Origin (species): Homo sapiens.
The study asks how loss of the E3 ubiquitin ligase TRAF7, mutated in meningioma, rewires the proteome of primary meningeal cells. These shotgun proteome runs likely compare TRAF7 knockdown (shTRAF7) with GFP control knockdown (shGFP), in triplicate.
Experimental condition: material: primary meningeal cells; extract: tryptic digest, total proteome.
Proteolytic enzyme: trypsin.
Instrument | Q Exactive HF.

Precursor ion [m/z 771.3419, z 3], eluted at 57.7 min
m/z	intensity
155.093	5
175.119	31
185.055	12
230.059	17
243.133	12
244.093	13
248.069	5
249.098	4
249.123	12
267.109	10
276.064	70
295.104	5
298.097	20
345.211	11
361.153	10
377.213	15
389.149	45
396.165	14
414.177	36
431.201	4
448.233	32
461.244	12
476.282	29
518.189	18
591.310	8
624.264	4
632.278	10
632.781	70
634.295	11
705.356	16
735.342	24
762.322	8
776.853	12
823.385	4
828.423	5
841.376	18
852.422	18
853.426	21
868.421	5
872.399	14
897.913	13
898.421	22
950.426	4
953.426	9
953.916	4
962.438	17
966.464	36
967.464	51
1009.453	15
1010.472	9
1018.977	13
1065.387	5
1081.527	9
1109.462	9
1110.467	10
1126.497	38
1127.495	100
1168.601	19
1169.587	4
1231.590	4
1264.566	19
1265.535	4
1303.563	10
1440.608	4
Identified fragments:
m/z 276.064: b(2)
m/z 389.149: b(3)
m/z 448.233: y(3)
m/z 175.119: y(1)
m/z 735.342: y(6)
m/z 898.421: y(15) 2+ 13C
m/z 841.376: y(14) 2+
m/z 518.189: b(4)
m/z 962.438: y(16) 2+
m/z 1009.453: y(8)
m/z 872.399: y(7)
m/z 897.913: y(15) 2+
m/z 1018.977: y(17) 2+
m/z 776.853: y(13) 2+
m/z 634.295: y(5)
m/z 632.278: y(10)-NH3 2+
m/z 1303.563: b(11)
m/z 361.153: a(3)
m/z 1010.472: y(17)-NH3 2+
m/z 953.426: y(16)-H2O 2+
m/z 248.069: a(2)
m/z 953.916: y(16)-NH3 2+
m/z 431.201: y(3)-NH3
m/z 1440.608: b(12)
Putative peptide: C(+57.02)DLELETNGRDHHTADLC(+57.02)R
Confidence: confident
Mods: carbamidomethylation on C1 and carbamidomethylation on C18; Elemental formula: C91H146N32O35S2; Precursor mass error: -1.3 ppm; Explained intensity: 37%; Backbone bonds with an ion: 11 of 18; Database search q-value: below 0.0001; Stretches of unproven order: C1-D2, T7-D11, A15-D16, L17-C18
Another precursor seems to contribute: FEHC(+57.02)NFNDVTTR, 2+, precursor 770.34. Ions: y(3) 377.213, b(3) 414.177, y(4) 476.282, y(5) 591.310, y(7) 852.422, y(8) 966.464, y(9) 1126.497